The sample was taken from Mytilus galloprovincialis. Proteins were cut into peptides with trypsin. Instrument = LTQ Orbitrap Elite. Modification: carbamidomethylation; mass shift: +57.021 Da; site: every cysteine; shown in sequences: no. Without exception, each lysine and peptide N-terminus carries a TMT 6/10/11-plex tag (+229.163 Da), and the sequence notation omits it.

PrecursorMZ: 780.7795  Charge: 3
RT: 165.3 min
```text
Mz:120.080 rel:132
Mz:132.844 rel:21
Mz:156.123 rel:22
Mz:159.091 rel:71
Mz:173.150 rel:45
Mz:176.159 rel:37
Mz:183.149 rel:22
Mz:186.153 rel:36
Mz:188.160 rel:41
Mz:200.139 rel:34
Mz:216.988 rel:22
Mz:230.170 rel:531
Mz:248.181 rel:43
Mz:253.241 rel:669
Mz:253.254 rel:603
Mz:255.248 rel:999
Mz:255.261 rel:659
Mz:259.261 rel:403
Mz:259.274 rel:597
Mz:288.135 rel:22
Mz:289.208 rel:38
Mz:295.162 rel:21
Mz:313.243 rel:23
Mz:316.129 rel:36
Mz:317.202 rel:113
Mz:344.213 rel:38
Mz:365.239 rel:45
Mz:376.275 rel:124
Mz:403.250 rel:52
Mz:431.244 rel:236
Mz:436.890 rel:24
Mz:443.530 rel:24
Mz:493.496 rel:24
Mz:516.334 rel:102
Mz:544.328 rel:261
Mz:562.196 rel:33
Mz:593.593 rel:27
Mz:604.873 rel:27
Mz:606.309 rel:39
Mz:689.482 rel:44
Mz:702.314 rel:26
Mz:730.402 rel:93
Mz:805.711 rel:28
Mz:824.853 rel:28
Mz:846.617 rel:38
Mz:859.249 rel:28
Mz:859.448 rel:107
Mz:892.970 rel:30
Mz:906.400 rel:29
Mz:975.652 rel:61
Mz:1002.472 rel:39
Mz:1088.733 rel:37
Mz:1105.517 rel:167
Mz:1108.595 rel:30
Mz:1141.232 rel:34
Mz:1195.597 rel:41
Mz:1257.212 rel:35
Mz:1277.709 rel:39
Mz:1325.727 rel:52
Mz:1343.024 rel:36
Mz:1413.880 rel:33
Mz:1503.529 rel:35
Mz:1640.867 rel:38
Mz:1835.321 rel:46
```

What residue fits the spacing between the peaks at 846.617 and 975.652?
The gap is 129.035, which matches glutamate (E), residue mass 129.043.

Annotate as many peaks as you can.
376.275 = y1 | 846.617 = y3 | 975.652 = y4 | 1088.733 = y5 | 317.202 = b1 | 431.244 = b2 | 544.328 = b3 | 730.402 = b4 | 859.448 = b5 | 1105.517 = b7 | 289.208 = a1 | 403.250 = a2 | 516.334 = a3 | 562.196 = int(WEMD) | 120.080 = immonium F | 159.091 = immonium W | 230.170 = tag ion

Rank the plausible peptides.
SNIWEMDFLELKK [near certain]

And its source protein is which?
Large ribosomal subunit protein uL30m (MGAL_10B055079, A0A8B6CMZ0), residues 166 to 178; it is shared, with other genes numbering 1.

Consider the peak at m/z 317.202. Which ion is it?
The peak at m/z 317.202 is b1: the first residue (S), charge 1+.